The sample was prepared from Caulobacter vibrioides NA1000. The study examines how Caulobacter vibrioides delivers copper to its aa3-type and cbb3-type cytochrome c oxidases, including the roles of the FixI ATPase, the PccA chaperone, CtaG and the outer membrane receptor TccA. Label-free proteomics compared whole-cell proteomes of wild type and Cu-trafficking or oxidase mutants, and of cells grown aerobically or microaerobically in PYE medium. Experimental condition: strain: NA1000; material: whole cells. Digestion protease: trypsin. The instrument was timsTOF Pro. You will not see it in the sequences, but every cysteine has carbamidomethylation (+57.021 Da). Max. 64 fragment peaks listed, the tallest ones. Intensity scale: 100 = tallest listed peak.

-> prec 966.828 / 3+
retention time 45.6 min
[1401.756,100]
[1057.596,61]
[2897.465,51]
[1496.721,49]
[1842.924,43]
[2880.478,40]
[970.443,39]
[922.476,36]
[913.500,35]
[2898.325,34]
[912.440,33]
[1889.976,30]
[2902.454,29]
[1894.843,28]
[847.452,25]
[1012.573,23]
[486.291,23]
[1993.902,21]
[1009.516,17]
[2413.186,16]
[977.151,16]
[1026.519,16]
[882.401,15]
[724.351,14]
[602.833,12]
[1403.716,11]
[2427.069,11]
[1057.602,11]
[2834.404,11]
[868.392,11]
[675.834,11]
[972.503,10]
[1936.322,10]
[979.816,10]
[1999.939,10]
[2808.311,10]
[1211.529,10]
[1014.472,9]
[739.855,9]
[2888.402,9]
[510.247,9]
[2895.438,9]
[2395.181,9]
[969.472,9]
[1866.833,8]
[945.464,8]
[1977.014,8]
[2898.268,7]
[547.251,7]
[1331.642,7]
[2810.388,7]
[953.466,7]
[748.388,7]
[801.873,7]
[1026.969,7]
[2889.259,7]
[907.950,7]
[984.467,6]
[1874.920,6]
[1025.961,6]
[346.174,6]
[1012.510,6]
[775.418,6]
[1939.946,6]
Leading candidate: AMGHIVDVVSPDQFPTFPLPTYPEIK - high
Mods: none
Formula: C136H204N30O38S
Calculated mass: 2897.4674 Da
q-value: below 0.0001
Residues whose order the peaks leave open: A1-I5, V6-D7, P11-Q13, P15-T16, P18-L19, P20-Y22, P23-K26
What each peak is: 486.291 -> y4 | 847.452 -> y7 | 1057.596 -> y9 | 602.833 -> y10^2 | 775.418 -> y13^2 | 1889.976 -> y16 | 1977.014 -> y17 | 510.247 -> b5 | 724.351 -> b7 | 922.476 -> b9 | 1009.516 -> b10 | 1496.721 -> b14 | 1026.519 -> b19^2 | 2413.186 -> b22 | 2810.388 -> y25-NH3 | 1331.642 -> b13-H2O | 739.855 -> b14-H2O^2 | 912.440 -> b17-H2O^2 | 2395.181 -> b22-H2O | 346.174 -> internal-FPT